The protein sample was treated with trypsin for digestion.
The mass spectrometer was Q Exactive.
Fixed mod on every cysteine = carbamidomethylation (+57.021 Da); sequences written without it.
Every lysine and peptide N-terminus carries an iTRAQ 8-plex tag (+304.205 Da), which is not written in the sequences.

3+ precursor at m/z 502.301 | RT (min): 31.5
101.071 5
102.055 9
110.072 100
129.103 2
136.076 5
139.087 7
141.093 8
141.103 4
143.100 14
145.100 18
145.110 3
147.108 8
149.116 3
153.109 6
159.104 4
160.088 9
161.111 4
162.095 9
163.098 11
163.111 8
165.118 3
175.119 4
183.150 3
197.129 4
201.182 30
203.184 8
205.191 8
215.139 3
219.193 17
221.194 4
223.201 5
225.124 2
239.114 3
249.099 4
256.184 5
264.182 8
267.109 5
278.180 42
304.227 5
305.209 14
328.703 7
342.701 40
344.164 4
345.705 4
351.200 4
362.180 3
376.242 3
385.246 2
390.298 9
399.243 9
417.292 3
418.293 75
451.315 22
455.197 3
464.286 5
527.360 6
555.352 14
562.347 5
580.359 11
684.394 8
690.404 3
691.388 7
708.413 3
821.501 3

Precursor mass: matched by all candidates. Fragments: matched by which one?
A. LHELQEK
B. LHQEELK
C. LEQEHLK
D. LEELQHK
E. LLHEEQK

LHELQEK, candidate A. Counting the matched b and y ions gives 10 for A, 4 for B, 2 for C, 2 for D and 4 for E.

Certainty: 0.99
Assigned peaks: y1 at 451.315, y2 at 580.359, y3 at 708.413, y4 at 821.501, b1 at 418.293, b2 at 555.352, b2 2+ at 278.180, b3 at 684.394, b3 2+ at 342.701, b4 2+ at 399.243, y2-H2O at 562.347, y3-H2O at 690.404, y3-NH3 at 691.388, y3-H2O 2+ at 345.705, a1 at 390.298, a2 at 527.360, int(HE-CO) at 239.114, int(HE-H2O) at 249.099, int(HE) at 267.109, Imm-Q at 101.071, Imm-E at 102.055, Imm-H at 110.072, intact tag at 305.209